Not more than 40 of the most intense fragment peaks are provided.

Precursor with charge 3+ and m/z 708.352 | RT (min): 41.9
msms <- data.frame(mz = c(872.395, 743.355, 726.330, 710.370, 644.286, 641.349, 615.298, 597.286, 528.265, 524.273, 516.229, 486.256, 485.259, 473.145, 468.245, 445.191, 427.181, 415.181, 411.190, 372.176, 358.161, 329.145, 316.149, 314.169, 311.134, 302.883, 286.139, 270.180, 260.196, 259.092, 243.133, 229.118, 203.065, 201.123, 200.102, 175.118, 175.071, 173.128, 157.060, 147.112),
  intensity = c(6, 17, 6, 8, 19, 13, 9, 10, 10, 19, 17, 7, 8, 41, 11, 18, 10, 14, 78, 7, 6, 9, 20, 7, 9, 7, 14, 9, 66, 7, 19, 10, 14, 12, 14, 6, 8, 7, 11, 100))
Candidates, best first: {"SDLEAQVESLREELLC[Trioxidation]LK": "fair, 65%", "none of these": "speculative, 35%"}
Observed mass: 2122.034 Da
Explained peaks:
147.11  y1
173.13  int(SL-CO)
175.07  a2
200.10  int(AQ)
201.12  int(SL)
203.07  b2
229.12  int(DL)
243.13  int(LE)
259.09  int(EE)
260.20  y2
311.13  int(EAQ-H2O)
314.17  int(LEA)
316.15  b3
329.15  int(EAQ)
358.16  int(DLE)
372.18  int(EEL)
411.19  y3
427.18  b4-H2O
445.19  b4
485.26  int(EELL)
516.23  b5
524.27  y4
644.29  b6
726.33  b7-NH3
743.36  b7
872.40  b8

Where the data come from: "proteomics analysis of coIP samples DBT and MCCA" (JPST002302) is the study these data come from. The sample was taken from Mus musculus. Sample details: genotype: wild type; treatment: anti-MCCA antibody pull-down. enzyme=trypsin. Spectra from Q Exactive, fragmentation method HCD.